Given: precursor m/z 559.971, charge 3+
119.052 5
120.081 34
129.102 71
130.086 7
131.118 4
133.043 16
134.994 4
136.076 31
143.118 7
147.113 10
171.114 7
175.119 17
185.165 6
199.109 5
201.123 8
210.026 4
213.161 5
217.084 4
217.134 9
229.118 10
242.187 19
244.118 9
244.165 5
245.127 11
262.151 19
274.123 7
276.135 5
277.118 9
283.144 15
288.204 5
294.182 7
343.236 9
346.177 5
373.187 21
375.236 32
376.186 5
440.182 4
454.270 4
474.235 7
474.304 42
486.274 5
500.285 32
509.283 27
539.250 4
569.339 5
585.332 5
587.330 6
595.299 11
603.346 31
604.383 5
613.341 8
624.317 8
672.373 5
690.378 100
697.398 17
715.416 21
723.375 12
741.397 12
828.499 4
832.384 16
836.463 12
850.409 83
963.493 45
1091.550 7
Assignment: LKTPFQLC[Carbamidomethyl]SEVLSR
Estimated confidence: 99%
Runners-up: none in contention
Modified residues: carbamidomethylation on C8
Matched intensity: 63%
Bond coverage: 11 of 13
Source protein: Putative glucokinase-2 (EMI2, Q04409)
Location: 362-375
Species: Saccharomyces cerevisiae
Peak assignments:
119.052 5 none
120.081 34 immonium F
129.102 71 none
130.086 7 none
131.118 4 none
133.043 16 immonium C(cam)
134.994 4 none
136.076 31 none
143.118 7 none
147.113 10 none
171.114 7 internal TP-CO
175.119 17 y1
185.165 6 internal VL-CO
199.109 5 internal TP
201.123 8 internal LS
210.026 4 none
213.161 5 internal VL
217.084 4 internal SE
217.134 9 none
229.118 10 internal EV
242.187 19 b2
244.118 9 none
244.165 5 none
245.127 11 y2-NH3
262.151 19 y2
274.123 7 internal LC[Carbamidomethyl]
276.135 5 internal FQ
277.118 9 none
283.144 15 none
288.204 5 none
294.182 7 b5^2+
343.236 9 b3
346.177 5 internal TPF
373.187 21 internal PFQ
375.236 32 y3
376.186 5 none
440.182 4 none
454.270 4 none
474.235 7 internal TPFQ
474.304 42 y4
486.274 5 internal PFQL
500.285 32 none
509.283 27 none
539.250 4 none
569.339 5 b5-H2O
585.332 5 y5-H2O
587.330 6 none
595.299 11 none
603.346 31 y5
604.383 5 none
613.341 8 none
624.317 8 none
672.373 5 y6-H2O
690.378 100 y6
697.398 17 b6-H2O
715.416 21 b6
723.375 12 none
741.397 12 none
828.499 4 b7
832.384 16 none
836.463 12 none
850.409 83 y7
963.493 45 y8
1091.550 7 y9

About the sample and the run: Species listed for the study: Chlamydomonas reinhardtii and Saccharomyces cerevisiae. The sample: material: cell lysate; medium: full medium with 2% glucose; extract: GFP-Trap co-immunoprecipitation, on-bead tryptic digest. Enzymatic digestion was performed using trypsin. Mass spectrometer: Q Exactive HF. Peaks come from MaxQuant's processed lists, in which most multiply charged fragments are given as 1+.